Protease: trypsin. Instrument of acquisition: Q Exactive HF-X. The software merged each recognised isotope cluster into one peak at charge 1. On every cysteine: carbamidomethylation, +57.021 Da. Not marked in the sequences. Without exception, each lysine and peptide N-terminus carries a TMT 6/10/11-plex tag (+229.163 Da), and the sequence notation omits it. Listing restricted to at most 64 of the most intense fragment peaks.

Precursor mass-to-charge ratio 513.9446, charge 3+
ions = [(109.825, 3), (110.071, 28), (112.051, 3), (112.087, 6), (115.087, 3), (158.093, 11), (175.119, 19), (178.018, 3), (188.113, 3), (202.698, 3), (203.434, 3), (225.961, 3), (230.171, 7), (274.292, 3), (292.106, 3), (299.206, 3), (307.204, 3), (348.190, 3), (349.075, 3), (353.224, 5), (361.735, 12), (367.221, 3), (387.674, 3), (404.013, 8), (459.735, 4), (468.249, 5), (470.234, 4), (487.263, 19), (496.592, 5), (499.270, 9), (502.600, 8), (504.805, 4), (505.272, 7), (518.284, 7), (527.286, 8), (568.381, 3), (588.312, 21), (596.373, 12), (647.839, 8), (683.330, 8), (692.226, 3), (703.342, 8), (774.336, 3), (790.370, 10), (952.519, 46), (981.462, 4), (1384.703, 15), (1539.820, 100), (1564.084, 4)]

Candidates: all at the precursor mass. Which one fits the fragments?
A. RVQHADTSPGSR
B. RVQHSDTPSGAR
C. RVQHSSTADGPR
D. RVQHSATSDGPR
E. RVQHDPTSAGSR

It is B, RVQHSDTPSGAR.

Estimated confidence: confident, 99%
Peak identities:
- Imm-H, 110.071
- Imm-R-NH3, 112.087
- y1-NH3, 158.093
- y1, 175.119
- whole tag, 230.171
- b3^2, 307.204
- b4-NH3^2, 367.221
- b6-NH3^2, 468.249
- y5-NH3, 470.234
- y5, 487.263
- b7-H2O^2, 518.284
- b7^2, 527.286
- y6, 588.312
- b3-NH3, 596.373
- b10^2, 647.839
- y7, 703.342
- y8, 790.370
- b6, 952.519
- precursor, 1539.820